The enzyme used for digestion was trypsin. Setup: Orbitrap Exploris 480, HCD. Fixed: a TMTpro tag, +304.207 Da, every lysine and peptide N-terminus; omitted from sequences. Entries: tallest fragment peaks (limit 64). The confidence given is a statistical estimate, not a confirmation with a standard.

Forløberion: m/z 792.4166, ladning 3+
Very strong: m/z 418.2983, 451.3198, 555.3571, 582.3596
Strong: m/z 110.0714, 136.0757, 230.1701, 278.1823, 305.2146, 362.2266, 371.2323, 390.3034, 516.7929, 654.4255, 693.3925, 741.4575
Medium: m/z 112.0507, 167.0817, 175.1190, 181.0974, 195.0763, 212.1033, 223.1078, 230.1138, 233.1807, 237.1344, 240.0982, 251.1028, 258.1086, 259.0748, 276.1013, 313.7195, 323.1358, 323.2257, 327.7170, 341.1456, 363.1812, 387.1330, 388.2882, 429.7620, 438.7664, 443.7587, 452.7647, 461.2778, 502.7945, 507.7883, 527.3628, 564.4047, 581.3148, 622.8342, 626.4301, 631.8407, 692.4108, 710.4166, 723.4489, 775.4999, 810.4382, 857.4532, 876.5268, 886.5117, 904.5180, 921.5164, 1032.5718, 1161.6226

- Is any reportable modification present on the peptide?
  Yes. To report: oxidation on M11.

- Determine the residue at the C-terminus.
  Lysine, i.e. K.

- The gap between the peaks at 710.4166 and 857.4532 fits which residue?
  Gap 147.0366: methionine (M) with oxidation, residue mass 147.0354.

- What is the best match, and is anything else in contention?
  1) IHVSYQETQQM[Oxidation]QMK: 0.99

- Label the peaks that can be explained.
  H immonium = 110.0714; Y immonium = 136.0757; int. TQ-H2O = 212.1033; int. SY-CO = 223.1078; int. TQ = 230.1138; int. HV = 237.1344; int. QE-H2O = 240.0982; int. SY = 251.1028; int. QE = 258.1086; int. QM[Oxidation] = 276.1013; b2 2+ = 278.1823; whole tag = 305.2146; b3 2+ = 327.7170; b4-H2O 2+ = 362.2266; b4 2+ = 371.2323; a1 = 390.3034; b1 = 418.2983; b5-H2O 2+ = 443.7587; y1 = 451.3198; b5 2+ = 452.7647; b6-H2O 2+ = 507.7883; b6 2+ = 516.7929; a2 = 527.3628; b2 = 555.3571; b7 2+ = 581.3148; y2 = 582.3596; b8-H2O 2+ = 622.8342; a3 = 626.4301; b8 2+ = 631.8407; b3 = 654.4255; y3-H2O = 692.4108; y3-NH3 = 693.3925; y3 = 710.4166; b4-H2O = 723.4489; b4 = 741.4575; y4 = 857.4532; a5 = 876.5268; b5-H2O = 886.5117; b5 = 904.5180; y5-CH4SO = 921.5164; b6 = 1032.5718; b7 = 1161.6226

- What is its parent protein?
  Kinectin (KTN1, Q86UP2), residues 394 to 407.

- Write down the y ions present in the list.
  y1, y2, y3 and y4.

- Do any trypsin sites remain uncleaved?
  None.